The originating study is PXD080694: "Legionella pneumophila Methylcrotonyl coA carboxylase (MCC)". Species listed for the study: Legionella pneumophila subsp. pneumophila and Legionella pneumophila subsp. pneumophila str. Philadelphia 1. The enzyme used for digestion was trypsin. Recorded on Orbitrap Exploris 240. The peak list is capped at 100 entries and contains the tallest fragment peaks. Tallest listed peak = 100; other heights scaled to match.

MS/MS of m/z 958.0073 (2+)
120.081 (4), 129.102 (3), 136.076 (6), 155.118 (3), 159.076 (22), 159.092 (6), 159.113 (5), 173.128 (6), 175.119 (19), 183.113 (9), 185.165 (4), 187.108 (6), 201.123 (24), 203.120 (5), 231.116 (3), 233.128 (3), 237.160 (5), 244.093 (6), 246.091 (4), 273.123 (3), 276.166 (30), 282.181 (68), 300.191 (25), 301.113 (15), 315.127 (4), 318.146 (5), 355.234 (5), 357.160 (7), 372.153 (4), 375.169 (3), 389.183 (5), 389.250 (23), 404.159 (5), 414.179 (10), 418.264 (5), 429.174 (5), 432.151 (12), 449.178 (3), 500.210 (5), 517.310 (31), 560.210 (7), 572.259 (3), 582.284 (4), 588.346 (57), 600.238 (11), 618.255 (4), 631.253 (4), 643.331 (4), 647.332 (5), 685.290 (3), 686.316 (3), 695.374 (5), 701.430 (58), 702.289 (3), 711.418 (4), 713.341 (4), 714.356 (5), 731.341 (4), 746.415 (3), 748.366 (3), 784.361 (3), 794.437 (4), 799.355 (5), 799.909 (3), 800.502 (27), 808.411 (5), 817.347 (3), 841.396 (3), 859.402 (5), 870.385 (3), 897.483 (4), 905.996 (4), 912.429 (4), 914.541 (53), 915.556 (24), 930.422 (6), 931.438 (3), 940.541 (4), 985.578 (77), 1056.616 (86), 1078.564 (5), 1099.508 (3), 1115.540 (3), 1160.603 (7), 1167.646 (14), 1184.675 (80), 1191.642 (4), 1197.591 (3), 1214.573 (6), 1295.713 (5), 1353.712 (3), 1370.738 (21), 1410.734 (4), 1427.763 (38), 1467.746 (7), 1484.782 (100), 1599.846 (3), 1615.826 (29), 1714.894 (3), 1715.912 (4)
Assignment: ISVMGGE(cam)QAANVLAQITR
Conf.: fairly confident, 90%
PTMs: carbamidomethylation on E7
Precursor error: +0.4 ppm
Share of listed intensity explained: 78%
Bond coverage: 16 of 17
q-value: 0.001
Source protein: Propionyl CoA carboxylase beta subunit (lpg1827, Q5ZUH1)
Species: Legionella pneumophila
Measured neutral mass: 1914.000 Da
Residues the ladder does not order: I1-S2
Assignments:
* 159.11 = int(SV-CO)
* 173.13 = a2
* 175.12 = y1
* 183.11 = b2-H2O
* 187.11 = int(SV)
* 201.12 = b2
* 203.12 = int(VM-CO)
* 231.12 = int(VM)
* 244.09 = int(GE(cam))
* 246.09 = int(MGG)
* 276.17 = y2
* 282.18 = b3-H2O
* 300.19 = b3
* 301.11 = int(GGE(cam))
* 315.13 = int(E(cam)Q)
* 318.15 = int(SVM)
* 372.15 = int(GE(cam)Q)
* 375.17 = int(SVMG)
* 389.25 = y3
* 429.17 = int(GGE(cam)Q)
* 432.15 = int(MGGE(cam))
* 517.31 = y4
* 588.35 = y5
* 701.43 = y6
* 731.34 = b7
* 800.50 = y7
* 808.41 = y15++
* 859.40 = b8
* 912.43 = b9-H2O
* 914.54 = y8
* 985.58 = y9
* 1056.62 = y10
* 1167.65 = y11-NH3
* 1184.68 = y11
* 1214.57 = b12
* 1353.71 = y12-NH3
* 1370.74 = y12
* 1410.73 = y13-NH3
* 1427.76 = y13
* 1467.75 = y14-NH3
* 1484.78 = y14
* 1615.83 = y15
* 1714.89 = y16